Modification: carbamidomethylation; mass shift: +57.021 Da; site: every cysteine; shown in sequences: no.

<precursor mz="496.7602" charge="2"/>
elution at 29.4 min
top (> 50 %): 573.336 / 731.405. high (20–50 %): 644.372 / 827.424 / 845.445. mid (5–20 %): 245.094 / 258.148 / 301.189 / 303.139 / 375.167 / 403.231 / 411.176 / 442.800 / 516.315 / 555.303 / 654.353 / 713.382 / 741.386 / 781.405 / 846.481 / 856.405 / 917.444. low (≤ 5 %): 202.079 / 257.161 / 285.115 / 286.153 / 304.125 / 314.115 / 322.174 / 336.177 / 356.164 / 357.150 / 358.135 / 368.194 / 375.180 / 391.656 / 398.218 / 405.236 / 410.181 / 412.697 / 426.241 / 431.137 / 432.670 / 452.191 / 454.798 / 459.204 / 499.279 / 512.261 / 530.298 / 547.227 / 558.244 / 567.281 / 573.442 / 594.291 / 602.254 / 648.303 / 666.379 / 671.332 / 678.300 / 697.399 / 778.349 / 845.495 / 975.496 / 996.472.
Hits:
1) FNSAGLEVR (almost certain)
Chemical formula: C43H69N13O14
Monoisotopic mass: 991.5087 Da
Mass error: -2.9 ppm
Intensity explained: 50%
Cleavages seen: 6 of 8
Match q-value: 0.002
Neutral mass: 991.506 Da
Residues the ladder does not order: E7-R9
Peaks accounted for:
mz,ion
245.09,b2-NH3
257.16,y2-NH3
403.23,y3
459.20,b5-H2O
516.32,y4
573.34,y5
644.37,y6
731.41,y7
845.45,y8

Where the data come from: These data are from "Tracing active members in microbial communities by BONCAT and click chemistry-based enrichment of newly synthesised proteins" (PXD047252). Species listed for the study: Saccharomyces cerevisiae and Escherichia coli str. K-12 substr. W3110. Protease used: trypsin. For these measurements the instrument was Bruker Daltonics timsTOF series.